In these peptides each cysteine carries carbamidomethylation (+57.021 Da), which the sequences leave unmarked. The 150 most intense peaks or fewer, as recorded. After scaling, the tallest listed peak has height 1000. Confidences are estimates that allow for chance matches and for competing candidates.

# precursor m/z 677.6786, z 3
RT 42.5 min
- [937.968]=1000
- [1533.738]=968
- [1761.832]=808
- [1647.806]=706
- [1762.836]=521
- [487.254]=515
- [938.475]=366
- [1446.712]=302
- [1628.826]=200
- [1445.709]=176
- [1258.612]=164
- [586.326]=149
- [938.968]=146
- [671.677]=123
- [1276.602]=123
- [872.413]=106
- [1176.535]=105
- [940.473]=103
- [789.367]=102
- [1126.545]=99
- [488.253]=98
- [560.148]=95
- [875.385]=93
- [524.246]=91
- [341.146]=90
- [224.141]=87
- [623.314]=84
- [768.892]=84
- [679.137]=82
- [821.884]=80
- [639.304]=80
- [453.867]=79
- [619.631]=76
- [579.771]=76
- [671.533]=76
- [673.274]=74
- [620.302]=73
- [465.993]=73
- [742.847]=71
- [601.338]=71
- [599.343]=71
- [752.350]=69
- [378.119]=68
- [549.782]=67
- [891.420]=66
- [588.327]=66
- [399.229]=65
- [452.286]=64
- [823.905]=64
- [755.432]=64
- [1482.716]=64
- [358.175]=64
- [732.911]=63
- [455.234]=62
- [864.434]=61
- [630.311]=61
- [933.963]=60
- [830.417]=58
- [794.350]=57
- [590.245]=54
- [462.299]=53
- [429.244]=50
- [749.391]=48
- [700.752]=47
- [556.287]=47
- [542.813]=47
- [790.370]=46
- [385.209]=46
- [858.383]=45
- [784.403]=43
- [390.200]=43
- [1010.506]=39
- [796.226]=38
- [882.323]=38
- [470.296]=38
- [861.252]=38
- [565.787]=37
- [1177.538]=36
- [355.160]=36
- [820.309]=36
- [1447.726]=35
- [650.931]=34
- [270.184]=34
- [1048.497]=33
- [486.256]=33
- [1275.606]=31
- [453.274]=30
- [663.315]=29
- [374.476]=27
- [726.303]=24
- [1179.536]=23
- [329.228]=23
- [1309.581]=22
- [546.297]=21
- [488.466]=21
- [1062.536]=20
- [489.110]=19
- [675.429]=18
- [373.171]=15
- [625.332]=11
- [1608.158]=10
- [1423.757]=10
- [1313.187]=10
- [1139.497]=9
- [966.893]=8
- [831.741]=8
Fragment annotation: 390.20 y(3) +NEK, 487.25 y(4) +P, 586.33 y(5) +V, 749.39 y(6) +Y, 1010.51 y(8) +FN, 1276.60 y(10) +HE, 1446.71 y(12) +GI, 1533.74 y(13) +S, 823.91 y(14)²⁺ +I, 1761.83 y(15) +D, 937.97 y(16)²⁺ +L, 270.18 b(3) +GVL, 385.21 b(4) +D, 755.43 b(8), 1445.71 b(13), 373.17 y(3)-NH3, 1258.61 y(10)-H2O, 1628.83 y(14)-H2O, 872.41 y(15)-H2O²⁺, 933.96 b(17)-H2O²⁺, 671.68 precursor-H2O³⁺, 341.15 int. PNE, 488.25 y(4) M+1, 938.48 y(16)²⁺ M+1, 1447.73 y(12) M+1, 1762.84 y(15) M+1
First choice: GVLDISGIHEFNYVPNEK [0.99]
Formula: C92H139N23O29
Monoisotopic mass: 2030.0109 Da
Share of listed intensity explained: 56%
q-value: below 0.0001
Protein: CarboxypepD_reg-like domain-containing protein (SAMN05444388_11198, A0A1M5TEN5)
Taxon: Flavobacterium johnsoniae
Precursor neutral mass: 2030.014 Da

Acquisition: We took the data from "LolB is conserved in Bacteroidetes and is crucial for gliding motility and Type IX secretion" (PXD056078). The sample was prepared from Flavobacterium johnsoniae. The protease used was trypsin. Instrument used: timsTOF Pro.